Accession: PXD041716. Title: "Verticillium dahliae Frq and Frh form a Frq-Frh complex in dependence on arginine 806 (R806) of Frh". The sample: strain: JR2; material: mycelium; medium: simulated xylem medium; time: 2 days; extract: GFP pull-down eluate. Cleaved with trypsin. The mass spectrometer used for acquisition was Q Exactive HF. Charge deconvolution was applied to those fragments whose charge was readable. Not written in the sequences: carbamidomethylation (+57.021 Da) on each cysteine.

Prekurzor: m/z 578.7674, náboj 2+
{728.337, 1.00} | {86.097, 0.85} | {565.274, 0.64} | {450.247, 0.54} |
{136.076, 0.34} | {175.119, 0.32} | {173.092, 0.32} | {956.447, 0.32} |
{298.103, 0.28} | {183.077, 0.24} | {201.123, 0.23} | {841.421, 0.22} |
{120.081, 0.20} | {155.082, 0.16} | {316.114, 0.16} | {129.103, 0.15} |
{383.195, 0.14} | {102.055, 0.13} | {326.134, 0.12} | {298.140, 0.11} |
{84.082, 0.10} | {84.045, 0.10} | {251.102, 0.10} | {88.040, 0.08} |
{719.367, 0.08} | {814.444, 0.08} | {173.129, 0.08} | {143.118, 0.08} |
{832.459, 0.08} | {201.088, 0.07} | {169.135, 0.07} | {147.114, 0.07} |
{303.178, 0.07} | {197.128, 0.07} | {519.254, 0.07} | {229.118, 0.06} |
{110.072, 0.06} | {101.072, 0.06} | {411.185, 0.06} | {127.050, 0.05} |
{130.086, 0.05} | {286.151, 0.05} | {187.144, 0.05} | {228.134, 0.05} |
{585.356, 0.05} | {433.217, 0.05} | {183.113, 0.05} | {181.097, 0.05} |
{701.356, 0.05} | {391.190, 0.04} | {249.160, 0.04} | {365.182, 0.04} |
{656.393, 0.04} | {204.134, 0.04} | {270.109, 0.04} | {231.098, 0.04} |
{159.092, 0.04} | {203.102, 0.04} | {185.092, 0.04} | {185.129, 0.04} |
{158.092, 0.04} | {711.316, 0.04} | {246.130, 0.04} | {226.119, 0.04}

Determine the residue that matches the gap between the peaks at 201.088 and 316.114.
Taking the difference yields 115.026, in agreement with aspartate (D), residue mass 115.027.

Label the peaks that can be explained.
175.119  y1 +R
303.178  y2 +Q
450.247  y3 +F
565.274  y4 +D
728.337  y5 +Y
841.421  y6 +L
956.447  y7 +D
201.088  b2 +EA
316.114  b3 +D
158.092  y1-17
286.151  y2-17
433.217  y3-17
711.316  y5-17
183.077  b2-18
298.103  b3-18
411.185  b4-18
102.055  a1
173.092  a2
201.123  int DL-28
229.118  int DL
84.045  E-18 immonium
86.097  L/I immonium
88.040  D immonium
101.072  Q immonium
120.081  F immonium
136.076  Y immonium

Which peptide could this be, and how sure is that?
EADLYDFQR 99%